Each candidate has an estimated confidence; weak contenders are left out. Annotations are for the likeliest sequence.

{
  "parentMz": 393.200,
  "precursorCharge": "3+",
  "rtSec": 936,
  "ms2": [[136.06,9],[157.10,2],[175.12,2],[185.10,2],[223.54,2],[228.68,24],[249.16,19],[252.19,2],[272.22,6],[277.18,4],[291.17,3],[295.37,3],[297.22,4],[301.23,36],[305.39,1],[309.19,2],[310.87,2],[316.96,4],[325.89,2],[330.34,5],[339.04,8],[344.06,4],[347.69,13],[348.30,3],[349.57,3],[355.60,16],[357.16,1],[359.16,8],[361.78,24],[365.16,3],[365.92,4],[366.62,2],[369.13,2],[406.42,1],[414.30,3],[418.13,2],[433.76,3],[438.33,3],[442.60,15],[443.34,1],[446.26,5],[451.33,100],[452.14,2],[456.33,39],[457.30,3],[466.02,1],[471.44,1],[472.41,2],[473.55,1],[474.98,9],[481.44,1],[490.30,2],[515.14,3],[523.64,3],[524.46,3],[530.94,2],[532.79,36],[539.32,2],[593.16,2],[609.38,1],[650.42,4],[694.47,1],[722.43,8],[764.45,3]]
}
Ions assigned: 451.33 (y8++) | 456.33 (y4) | 532.79 (y9++) | 301.23 (y8+++) | 228.68 (y4++) | 361.78 (b6++) | 249.16 (a2) | 355.60 (y9+++) | 442.60 (y8-H2O++ or y8-NH3++) | 136.06 (Imm-Y) | 722.43 (b6) | 359.16 (y3) | 272.22 (y2) | 650.42 (y6) | 297.22 (y5++) | 277.18 (b2) | 414.30 (b3) | 438.33 (y4-H2O) | 457.30 (y4 13C) | 764.45 (y7) | 175.12 (y1)
Possible sequences: {"LYHNGHPSPR": "very strong"}
Theoretical neutral mass: 1176.5788 Da | Matched intensity: 75% | Bonds covered: 9 of 9

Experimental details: Species listed for the study: Mus musculus and Rattus norvegicus. Sample conditions: material: brain membrane fraction; treatment: affinity purification with anti-NXPH3; method: Orbitrap Elite, CID top10. Peptides were generated by digestion with trypsin. Fragmentation type: CID. MS2 resolution: low (0.5 m/z tolerance).